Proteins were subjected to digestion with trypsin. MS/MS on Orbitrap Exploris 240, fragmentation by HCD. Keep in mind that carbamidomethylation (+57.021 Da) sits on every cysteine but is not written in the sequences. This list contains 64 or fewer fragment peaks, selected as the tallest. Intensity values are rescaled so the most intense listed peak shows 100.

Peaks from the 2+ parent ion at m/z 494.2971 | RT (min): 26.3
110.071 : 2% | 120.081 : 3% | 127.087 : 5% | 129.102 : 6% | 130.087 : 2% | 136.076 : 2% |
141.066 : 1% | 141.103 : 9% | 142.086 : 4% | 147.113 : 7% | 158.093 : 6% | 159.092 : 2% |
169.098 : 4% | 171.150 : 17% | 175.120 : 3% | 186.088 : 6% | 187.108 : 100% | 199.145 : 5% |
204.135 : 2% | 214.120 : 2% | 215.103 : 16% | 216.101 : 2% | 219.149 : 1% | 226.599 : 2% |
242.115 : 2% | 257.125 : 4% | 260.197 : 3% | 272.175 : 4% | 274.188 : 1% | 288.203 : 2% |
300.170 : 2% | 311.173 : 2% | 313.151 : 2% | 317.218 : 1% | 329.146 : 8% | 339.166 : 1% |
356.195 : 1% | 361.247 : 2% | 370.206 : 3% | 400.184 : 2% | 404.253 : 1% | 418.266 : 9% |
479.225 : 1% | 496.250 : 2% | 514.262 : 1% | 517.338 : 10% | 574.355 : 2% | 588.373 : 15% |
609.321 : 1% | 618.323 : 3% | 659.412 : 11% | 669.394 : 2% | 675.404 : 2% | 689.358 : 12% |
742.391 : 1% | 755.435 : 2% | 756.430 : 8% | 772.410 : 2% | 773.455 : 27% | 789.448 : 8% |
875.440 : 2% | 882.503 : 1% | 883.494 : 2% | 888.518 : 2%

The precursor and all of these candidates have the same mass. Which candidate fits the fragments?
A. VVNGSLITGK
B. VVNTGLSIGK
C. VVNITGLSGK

B (VVNTGLSIGK). How many b and y ions does each candidate match? 8 for A, 10 for B and 7 for C.

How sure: 0.99
Peaks accounted for: y1-H2O 129.102, y1-NH3 130.087, y1 147.113, a2 171.150, y2-NH3 187.108, b2 199.145, y2 204.135, internal-VN 214.120, y3 317.218, y4 404.253, y5 517.338, y6 574.355, y7 675.404, y8 789.448, y9 888.518